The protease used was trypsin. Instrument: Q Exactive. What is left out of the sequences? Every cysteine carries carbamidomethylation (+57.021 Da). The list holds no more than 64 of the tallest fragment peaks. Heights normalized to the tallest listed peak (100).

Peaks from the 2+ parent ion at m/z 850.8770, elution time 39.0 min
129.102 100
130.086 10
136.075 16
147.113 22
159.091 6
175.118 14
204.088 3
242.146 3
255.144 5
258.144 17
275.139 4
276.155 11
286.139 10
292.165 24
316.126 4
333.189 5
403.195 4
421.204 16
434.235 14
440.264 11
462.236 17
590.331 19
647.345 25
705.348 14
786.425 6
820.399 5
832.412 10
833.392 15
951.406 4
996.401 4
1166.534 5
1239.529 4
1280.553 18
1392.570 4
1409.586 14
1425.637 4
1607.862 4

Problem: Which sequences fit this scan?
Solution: YKENSQMDDKWEK - 99%

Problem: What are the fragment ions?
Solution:
ion	m/z
y1-H2O+	129.102
y1-NH3+	130.086
Imm-Y	136.075
y1+	147.113
Imm-W	159.091
y2-H2O+	258.144
b2-NH3+	275.139
y2+	276.155
b2+	292.165
int(WE)	316.126
b3-H2O+	403.195
b3+	421.204
y3+	462.236
y4+	590.331
y5+	705.348
y6+	820.399
y7+	951.406
b8+	996.401
y9+	1166.534
b10+	1239.529
y10+	1280.553
y11-NH3+	1392.570
y11+	1409.586
b11+	1425.637